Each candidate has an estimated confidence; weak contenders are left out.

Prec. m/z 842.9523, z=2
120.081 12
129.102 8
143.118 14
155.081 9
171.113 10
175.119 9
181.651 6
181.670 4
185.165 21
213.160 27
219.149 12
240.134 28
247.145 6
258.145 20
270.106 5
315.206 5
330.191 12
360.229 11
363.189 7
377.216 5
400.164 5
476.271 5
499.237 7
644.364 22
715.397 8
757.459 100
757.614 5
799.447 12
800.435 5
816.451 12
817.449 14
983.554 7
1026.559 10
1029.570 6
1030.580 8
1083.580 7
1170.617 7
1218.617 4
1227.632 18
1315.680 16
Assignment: GISLPGMNVTAPALSEK
Posterior probability: 99%
Modifications: none; Monoisotopic mass: 1683.8866 Da; Intensity explained: 30%; Backbone bonds with an ion: 8 of 16; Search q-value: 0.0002; Protein match: Pyruvate kinase (pyk, P9WKE5); Protein positions: 156-172
Annotation:
120.081 12 unknown
129.102 8 y1-H2O
143.118 14 a2
155.081 9 unknown
171.113 10 b2
175.119 9 unknown
181.651 6 unknown
181.670 4 unknown
185.165 21 unknown
213.160 27 unknown
219.149 12 unknown
240.134 28 b3-H2O
247.145 6 unknown
258.145 20 b3
270.106 5 unknown
315.206 5 unknown
330.191 12 unknown
360.229 11 unknown
363.189 7 y3
377.216 5 unknown
400.164 5 int. PGMN
476.271 5 y4
499.237 7 int. PGMNV
644.364 22 y6
715.397 8 y7
757.459 100 unknown
757.614 5 unknown
799.447 12 unknown
800.435 5 unknown
816.451 12 y8
817.449 14 unknown
983.554 7 unknown
1026.559 10 unknown
1029.570 6 y10
1030.580 8 unknown
1083.580 7 unknown
1170.617 7 unknown
1218.617 4 unknown
1227.632 18 unknown
1315.680 16 unknown
Another precursor seems to contribute: IVFVGSGPGDPGLLTTR (2+, m/z 843.47): 175.12: y1; 213.16: b2; 360.23: b3; 377.22: y3; 757.46: y7; 1026.56: y10; 1083.58: y11; 1170.62: y12; 1227.63: y13

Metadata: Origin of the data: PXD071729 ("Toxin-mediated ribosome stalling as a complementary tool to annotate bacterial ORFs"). organism=Mycobacterium tuberculosis H37Rv. Proteins were cut into peptides with trypsin. Analysis was carried out on Orbitrap Eclipse.